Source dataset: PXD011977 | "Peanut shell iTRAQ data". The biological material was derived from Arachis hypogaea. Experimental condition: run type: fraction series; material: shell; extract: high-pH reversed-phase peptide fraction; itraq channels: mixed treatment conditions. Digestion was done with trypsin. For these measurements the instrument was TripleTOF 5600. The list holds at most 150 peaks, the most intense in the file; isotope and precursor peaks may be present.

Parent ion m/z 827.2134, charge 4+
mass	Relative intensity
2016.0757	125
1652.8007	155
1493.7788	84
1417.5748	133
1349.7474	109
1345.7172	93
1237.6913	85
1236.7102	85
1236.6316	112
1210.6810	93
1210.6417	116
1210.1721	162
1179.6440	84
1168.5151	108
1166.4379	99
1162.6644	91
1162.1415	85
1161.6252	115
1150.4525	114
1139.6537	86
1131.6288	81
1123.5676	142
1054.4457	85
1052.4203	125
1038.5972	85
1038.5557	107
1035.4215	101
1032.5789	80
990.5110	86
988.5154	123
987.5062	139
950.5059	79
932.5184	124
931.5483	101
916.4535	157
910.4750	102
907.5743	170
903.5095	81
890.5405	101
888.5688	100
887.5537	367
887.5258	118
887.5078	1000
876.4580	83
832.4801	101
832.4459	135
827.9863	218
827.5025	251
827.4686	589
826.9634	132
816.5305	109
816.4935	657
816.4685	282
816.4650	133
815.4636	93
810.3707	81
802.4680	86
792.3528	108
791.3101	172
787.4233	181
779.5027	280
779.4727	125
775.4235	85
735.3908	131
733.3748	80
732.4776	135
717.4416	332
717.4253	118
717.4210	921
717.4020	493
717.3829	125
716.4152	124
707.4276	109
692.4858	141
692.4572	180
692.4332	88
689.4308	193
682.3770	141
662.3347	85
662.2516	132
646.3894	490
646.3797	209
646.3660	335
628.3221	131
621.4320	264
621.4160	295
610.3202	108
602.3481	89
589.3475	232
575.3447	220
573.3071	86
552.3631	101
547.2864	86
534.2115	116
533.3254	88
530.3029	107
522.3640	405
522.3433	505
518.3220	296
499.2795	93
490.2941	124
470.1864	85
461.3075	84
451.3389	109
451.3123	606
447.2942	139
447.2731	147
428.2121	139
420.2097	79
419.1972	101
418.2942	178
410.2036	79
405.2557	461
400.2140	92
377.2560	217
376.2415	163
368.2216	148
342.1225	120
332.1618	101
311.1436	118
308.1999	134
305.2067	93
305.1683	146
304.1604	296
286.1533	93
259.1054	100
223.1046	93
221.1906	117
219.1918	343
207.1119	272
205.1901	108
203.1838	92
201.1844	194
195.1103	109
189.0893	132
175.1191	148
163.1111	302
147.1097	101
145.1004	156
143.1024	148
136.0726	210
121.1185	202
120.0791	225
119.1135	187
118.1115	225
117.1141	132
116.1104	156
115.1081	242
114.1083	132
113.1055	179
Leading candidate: (+304.21)-AAAAGAVAPPPIPGSSVVTFTTMQSAVAK(+304.21) - 90%
Mods: an iTRAQ 8-plex tag on the N-terminus and an iTRAQ 8-plex tag on K29 | Chemical formula: C134[13C]14H245N37[15N]2O43S | Calculated mass: 3304.8315 Da | Backbone bonds with an ion: 15 of 28 | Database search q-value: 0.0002 | Protein: Dihydrolipoamide acetyltransferase component of pyruvate dehydrogenase complex (DS421_19g671500, A0A6B9VDK1) | Position in protein: 240-268 | Species: Arachis hypogaea
What each peak is:
- y1, 451.3123
- y2, 522.3640
- y3, 621.4160
- y4, 692.4572
- y5, 779.5027
- y7, 1038.5972
- y8, 1139.6537
- y14++, 887.5078
- y20++, 1161.6252
- y21++, 1210.1721
- b2, 447.2942
- b3, 518.3220
- b5, 646.3797
- b6, 717.4210
- b7, 816.4935
- b8, 887.5258
- y6-NH3, 890.5405
- y16-H2O++, 950.5059
- PPI internal, 308.1999
- PGSSV internal, 428.2121
- reporter ion, 113.1055
- reporter ion, 114.1083
- reporter ion, 115.1081
- reporter ion, 116.1104
- reporter ion, 117.1141
- reporter ion, 118.1115
- reporter ion, 119.1135
- reporter ion, 121.1185
- y21++ iso1, 1210.6810
Likely interfering peptide: (+304.21)-GVNPDEAVAYGAAVQGSILSGEGGDETK(+304.21), 4+, precursor 825.68. Ions: y2 552.3631, b3 575.3447, b5 787.4233, y6 910.4750, b7 987.5062